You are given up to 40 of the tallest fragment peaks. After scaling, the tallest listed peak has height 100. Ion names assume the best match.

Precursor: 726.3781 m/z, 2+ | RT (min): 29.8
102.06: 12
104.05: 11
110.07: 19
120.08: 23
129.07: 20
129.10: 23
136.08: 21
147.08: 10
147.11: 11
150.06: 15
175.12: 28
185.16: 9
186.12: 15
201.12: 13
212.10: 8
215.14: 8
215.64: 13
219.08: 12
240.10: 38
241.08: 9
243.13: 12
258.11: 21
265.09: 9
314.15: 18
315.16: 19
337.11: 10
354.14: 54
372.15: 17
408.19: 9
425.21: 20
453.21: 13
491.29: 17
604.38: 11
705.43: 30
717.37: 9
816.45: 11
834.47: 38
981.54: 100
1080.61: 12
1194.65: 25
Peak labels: {"y1": 175.12, "y4": 491.29, "y5": 604.38, "y6": 705.43, "y7": 834.47, "y8": 981.54, "y9": 1080.61, "y10": 1194.65, "b2": 258.11, "b3": 372.15, "b2-H2O": 240.10, "b2-NH3": 241.08, "b3-H2O": 354.14, "b4-H2O": 453.21, "a1": 102.06, "prec-H2O++": 717.37, "internal TL": 215.14, "imm F": 120.08}
Candidate: EQNVFETLTSKR
Confidence: near certain, 99%
Modified residues: none
Chemical formula: C62H102N18O22
Monoisotopic mass: 1450.7416 Da
Cleavages seen: 8 of 11
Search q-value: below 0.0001
Observed mass: 1450.742 Da

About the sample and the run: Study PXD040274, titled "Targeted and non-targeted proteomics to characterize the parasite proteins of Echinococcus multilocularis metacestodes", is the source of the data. The sample was sourced from Echinococcus multilocularis. Recorded for this sample: material: metacestode vesicle tissue; method: nanoLC C18, Q Exactive, data-dependent label-free. Peptides were produced with trypsin as the protease. Fragmentation | HCD.